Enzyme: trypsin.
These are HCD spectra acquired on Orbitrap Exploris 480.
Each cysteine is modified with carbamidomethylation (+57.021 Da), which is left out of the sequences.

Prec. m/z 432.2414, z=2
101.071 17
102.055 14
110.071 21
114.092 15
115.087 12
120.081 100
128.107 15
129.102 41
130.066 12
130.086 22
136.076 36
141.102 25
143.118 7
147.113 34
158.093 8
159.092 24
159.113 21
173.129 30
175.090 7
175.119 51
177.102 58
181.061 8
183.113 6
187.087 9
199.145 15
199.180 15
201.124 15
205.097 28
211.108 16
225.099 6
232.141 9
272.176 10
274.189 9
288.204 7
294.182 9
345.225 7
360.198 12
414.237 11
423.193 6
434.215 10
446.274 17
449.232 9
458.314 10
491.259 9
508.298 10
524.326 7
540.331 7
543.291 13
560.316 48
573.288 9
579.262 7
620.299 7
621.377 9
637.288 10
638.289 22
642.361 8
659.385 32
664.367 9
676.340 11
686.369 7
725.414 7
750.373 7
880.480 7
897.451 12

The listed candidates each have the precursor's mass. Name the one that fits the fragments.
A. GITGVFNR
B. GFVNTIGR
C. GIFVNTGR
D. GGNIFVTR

(B)
Per candidate, the matched b and y ions number 1 for A, 7 for B, 2 for C and 1 for D.

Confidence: 99%
Peak labels: {"120.081": "imm F", "158.093": "y1-NH3", "175.119": "y1", "177.102": "a2", "187.087": "b2-H2O", "205.097": "b2", "232.141": "y2", "345.225": "y3", "446.274": "y4", "543.291": "y5-NH3", "560.316": "y5", "642.361": "y6-NH3", "659.385": "y6"}